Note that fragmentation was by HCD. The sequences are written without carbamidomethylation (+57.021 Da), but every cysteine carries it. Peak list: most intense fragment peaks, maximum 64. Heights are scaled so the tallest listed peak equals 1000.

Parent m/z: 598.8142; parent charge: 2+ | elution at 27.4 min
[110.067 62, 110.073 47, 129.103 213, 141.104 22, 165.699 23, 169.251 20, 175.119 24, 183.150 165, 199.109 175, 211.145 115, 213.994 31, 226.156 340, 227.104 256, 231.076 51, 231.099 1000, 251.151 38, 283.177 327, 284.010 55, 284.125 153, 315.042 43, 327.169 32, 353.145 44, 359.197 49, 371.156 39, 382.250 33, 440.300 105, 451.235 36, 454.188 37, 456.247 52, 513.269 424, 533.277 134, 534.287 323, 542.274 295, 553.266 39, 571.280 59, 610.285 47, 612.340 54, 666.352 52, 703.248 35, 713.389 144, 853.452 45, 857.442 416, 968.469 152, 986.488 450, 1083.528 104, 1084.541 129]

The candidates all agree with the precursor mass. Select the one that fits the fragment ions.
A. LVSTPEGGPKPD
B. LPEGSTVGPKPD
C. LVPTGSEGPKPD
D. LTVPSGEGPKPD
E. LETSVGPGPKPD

Which one? B, LPEGSTVGPKPD. The b and y ions that match come to 6 for A, 11 for B, 6 for C, 6 for D and 7 for E.

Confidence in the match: confident, 99%
Marked peaks: 183.150 a2 | 199.109 int. PE-28 | 211.145 b2 | 226.156 int. PK | 227.104 int. PE | 231.099 y2 | 283.177 int. GPK | 284.125 int. PEG | 359.197 y3 | 371.156 int. PEGS | 382.250 int. VGPK | 456.247 y4 | 513.269 y5 | 542.274 y11(2+) | 571.280 int. PEGSTV | 612.340 y6 | 666.352 b7-18 | 713.389 y7 | 857.442 y9 | 968.469 y10-18 | 986.488 y10 | 1083.528 y11